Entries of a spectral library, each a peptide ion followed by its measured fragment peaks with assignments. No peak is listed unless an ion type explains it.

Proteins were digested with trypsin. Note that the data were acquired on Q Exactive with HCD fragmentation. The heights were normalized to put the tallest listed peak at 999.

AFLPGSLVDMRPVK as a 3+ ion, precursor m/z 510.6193
1101.6079; 49 "y10"
1044.5839; 24 "y9"
844.4707; 89 "y7"
745.4016; 84 "y6"
630.3748; 110 "y5"
569.2951; 23 "int PGSLVD"
355.1966; 54 "int LPGS"
343.2374; 22 "y3"
242.1130; 157 "int PGS"
224.1024; 59 "int PGS-18"
219.1126; 215 "b2"
191.1176; 357 "a2"
147.1126; 93 "y1"
130.0863; 83 "y1-17"
129.1023; 269 "y1-18"
120.0808; 999 "imm. F"
Reliability: 99%

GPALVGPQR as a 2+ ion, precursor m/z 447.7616
740.4388; 132 "y7"
669.4039; 186 "y6"
556.3263; 448 "y5"
457.2557; 331 "y4"
226.1191; 469 "b3"
175.1192; 999 "y1"
158.0925; 155 "y1-17"
155.0815; 594 "b2"
127.0868; 426 "a2"
Reliability: 99%

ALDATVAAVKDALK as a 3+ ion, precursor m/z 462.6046
914.5689; 61 "y9"
815.4956; 278 "y8"
744.4594; 138 "y7"
673.4260; 63 "y6"
574.3580; 61 "y5"
446.2593; 104 "y4"
428.2534; 72 "y4-18"
343.1981; 54 "int VKD"
331.2336; 79 "y3"
300.1563; 81 "b3"
288.1180; 173 "int DAT"
270.1080; 291 "int DAT-18"
242.1498; 81 "int VAA"
185.1282; 200 "b2"
157.1334; 999 "a2"
147.1126; 226 "y1"
130.0862; 239 "y1-17"
129.1022; 532 "y1-18"
Reliability: 99%

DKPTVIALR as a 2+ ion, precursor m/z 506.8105
769.4917; 999 "y7"
751.4825; 72 "y7-18"
672.4393; 277 "y6"
571.3922; 244 "y5"
472.3230; 167 "y4"
359.2406; 89 "y3"
298.1773; 88 "int PTV"
280.1652; 148 "int PTV-18"
244.1301; 77 "b2"
227.1023; 77 "b2-17"
226.1183; 463 "b2-18"
175.1190; 879 "y1"
158.0924; 177 "y1-17"
157.1086; 62 "y1-18"
Reliability: 99%

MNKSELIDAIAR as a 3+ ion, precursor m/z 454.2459
703.3391; 107 "b6"
658.3898; 73 "y6"
545.3030; 592 "y5"
430.2769; 445 "y4"
359.2391; 143 "y3"
300.1565; 81 "int IDA"
246.1561; 228 "y2"
246.0901; 59 "b2"
229.1321; 156 "y2-17"
175.1188; 999 "y1"
158.0920; 227 "y1-17"
157.1084; 65 "y1-18"
Reliability: 99%